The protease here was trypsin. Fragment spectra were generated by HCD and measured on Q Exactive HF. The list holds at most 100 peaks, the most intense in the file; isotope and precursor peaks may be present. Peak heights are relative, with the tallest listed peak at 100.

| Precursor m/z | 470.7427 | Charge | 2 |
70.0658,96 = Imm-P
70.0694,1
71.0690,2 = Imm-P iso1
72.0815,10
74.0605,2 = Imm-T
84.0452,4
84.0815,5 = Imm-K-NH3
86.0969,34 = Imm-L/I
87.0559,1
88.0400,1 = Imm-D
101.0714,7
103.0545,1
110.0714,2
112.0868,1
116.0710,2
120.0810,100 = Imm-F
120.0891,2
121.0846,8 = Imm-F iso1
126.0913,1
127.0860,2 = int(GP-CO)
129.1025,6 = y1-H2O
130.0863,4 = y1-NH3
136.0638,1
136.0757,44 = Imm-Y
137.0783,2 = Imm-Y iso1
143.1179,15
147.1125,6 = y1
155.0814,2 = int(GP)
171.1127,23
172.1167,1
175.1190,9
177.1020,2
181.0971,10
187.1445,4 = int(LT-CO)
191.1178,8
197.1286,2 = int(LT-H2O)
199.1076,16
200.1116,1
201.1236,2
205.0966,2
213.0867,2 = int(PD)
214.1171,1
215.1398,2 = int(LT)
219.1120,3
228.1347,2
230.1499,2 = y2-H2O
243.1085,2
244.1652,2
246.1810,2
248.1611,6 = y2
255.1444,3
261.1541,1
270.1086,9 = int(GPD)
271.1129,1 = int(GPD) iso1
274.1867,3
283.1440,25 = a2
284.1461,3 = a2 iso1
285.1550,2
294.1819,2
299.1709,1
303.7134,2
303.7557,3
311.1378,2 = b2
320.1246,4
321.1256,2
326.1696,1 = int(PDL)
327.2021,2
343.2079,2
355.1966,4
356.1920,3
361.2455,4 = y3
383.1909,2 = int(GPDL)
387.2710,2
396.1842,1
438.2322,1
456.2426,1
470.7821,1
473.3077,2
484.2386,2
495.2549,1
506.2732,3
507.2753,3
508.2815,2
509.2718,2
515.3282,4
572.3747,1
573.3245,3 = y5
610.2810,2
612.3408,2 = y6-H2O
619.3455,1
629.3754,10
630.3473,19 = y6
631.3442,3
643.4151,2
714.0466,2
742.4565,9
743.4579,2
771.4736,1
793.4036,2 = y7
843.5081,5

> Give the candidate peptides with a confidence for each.
FYGPDLTK (99%)
Likely also present: PTINQLVR, 2+, precursor 470.78. Ions: 175.1190 = y1, 199.1076 = b2, 274.1867 = y2, 387.2710 = y3, 515.3282 = y4, 629.3754 = y5, 742.4565 = y6, 843.5081 = y7